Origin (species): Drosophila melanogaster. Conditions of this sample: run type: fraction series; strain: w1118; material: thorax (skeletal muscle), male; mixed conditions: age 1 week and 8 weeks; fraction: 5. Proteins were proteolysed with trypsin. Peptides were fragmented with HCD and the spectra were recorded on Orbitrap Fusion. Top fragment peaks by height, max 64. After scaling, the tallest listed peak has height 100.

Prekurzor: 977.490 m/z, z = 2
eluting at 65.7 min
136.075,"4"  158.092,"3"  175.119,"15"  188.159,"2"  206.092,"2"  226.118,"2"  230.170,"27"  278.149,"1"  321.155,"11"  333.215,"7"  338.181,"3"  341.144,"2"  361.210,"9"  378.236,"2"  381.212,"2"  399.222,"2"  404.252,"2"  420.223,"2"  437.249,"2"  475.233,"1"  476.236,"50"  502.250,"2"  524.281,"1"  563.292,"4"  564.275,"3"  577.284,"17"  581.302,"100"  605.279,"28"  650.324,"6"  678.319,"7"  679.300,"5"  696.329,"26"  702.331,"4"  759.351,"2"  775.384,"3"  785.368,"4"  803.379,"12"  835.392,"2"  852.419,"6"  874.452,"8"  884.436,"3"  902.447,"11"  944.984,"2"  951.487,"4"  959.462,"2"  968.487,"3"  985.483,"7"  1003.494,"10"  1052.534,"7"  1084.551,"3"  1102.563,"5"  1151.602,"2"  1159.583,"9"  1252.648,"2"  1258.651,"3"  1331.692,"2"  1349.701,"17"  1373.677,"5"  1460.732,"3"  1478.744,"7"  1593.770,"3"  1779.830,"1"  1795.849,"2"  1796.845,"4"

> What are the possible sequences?
(tmt)-MDEPTVTVGVDGSVYR
Match confidence: almost certain, 99%

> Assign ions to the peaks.
  136.075 imm Y
  158.092 y1-NH3
  175.119 y1
  230.170 tag ion
  321.155 y2-NH3
  333.215 a1
  338.181 y2
  361.210 b1
  399.222 internal PTVT
  420.223 y3-NH3
  437.249 y3
  476.236 b2
  524.281 y4
  563.292 y5-H2O
  564.275 y5-NH3
  577.284 a3
  581.302 y5
  605.279 b3
  678.319 y6-H2O
  679.300 y6-NH3
  696.329 y6
  702.331 b4
  775.384 a5
  785.368 b5-H2O
  803.379 b5
  835.392 y8-NH3
  852.419 y8
  874.452 a6
  884.436 b6-H2O
  902.447 b6
  951.487 y9
  968.487 p-H2O++
  985.483 b7-H2O
  1003.494 b7
  1052.534 y10
  1084.551 b8-H2O
  1102.563 b8
  1151.602 y11
  1159.583 b9
  1252.648 y12
  1258.651 b10
  1331.692 y13-H2O
  1349.701 y13
  1373.677 b11
  1460.732 y14-H2O
  1478.744 y14
  1593.770 y15

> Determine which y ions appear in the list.
y1, y2, y3, y4, y5, y6, y8, y9, y10, y11, y12, y13, y14 and y15.

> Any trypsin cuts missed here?
No, none.